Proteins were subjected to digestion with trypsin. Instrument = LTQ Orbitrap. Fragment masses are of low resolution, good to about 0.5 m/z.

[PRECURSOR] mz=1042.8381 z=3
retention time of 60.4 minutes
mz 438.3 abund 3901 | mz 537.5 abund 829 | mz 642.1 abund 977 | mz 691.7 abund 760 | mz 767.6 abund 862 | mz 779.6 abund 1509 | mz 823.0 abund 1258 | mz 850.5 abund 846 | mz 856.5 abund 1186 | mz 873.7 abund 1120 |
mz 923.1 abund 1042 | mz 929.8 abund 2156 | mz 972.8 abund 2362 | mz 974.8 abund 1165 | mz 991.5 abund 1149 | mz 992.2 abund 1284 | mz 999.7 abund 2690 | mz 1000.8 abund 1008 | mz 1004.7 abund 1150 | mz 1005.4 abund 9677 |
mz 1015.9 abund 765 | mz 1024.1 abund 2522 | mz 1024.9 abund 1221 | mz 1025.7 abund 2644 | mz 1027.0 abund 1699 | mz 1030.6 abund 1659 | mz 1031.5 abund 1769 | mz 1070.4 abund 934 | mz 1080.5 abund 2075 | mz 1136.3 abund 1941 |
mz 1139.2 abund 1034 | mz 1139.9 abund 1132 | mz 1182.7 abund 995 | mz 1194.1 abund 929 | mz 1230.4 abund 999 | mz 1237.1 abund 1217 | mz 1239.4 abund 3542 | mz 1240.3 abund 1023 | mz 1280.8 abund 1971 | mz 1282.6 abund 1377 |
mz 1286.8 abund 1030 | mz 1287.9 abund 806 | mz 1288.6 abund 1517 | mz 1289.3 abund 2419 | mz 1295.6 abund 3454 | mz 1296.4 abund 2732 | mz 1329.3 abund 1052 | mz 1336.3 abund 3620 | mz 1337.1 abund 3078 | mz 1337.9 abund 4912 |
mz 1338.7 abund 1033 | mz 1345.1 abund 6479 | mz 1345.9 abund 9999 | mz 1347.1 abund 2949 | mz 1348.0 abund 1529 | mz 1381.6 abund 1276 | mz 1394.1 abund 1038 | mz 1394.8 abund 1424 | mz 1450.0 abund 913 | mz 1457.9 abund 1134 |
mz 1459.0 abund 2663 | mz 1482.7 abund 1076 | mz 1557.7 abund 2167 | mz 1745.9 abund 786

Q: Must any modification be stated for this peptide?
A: Yes; a heavy SILAC label on K30.

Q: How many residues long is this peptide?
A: 30 residues.

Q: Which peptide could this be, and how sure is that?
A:
- IPEINSSDMSAHVTSPSGHVTEAEIVPMGK[Label:13C(6)] (99%)

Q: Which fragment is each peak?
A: 438.3 (y4); 691.7 (b13 2+); 779.6 (y15 2+ or y7); 823.0 (y16 2+); 850.5 (y8); 856.5 (b8); 873.7 (y17 2+); 923.1 (y18 2+); 929.8 (y27 3+ or b27 3+); 974.8 (b19 2+); 991.5 (y19 2+); 1005.4 (y29 3+); 1015.9 (b20-NH3 2+); 1024.1 (b20 2+); 1027.0 (y20 2+); 1070.4 (y21 2+); 1080.5 (y10); 1136.3 (y22 2+); 1139.2 (b22 2+); 1194.1 (y23 2+); 1237.1 (y24 2+); 1239.4 (b24 2+); 1280.8 (y25 2+); 1282.6 (b12); 1286.8 (b25-H2O 2+); 1295.6 (b25 2+); 1336.3 (b26-H2O 2+); 1337.9 (y26 2+); 1345.1 (b26 2+); 1381.6 (b13); 1394.1 (y27 2+ or b27 2+); 1459.0 (y28 2+ or b28 2+); 1482.7 (b14); 1557.7 (y15); 1745.9 (y17)

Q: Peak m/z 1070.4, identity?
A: m/z 1070.4 represents y21 2+, namely the last 21 residues (SAHVTSPSGHVTEAEIVPMGK), charge 2+.

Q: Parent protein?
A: Filamin-B (Flnb, Q80X90), residues 2121 to 2150.

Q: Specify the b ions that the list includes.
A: b8, b12, b13, b14, b19, b20, b22, b24, b25 and b26.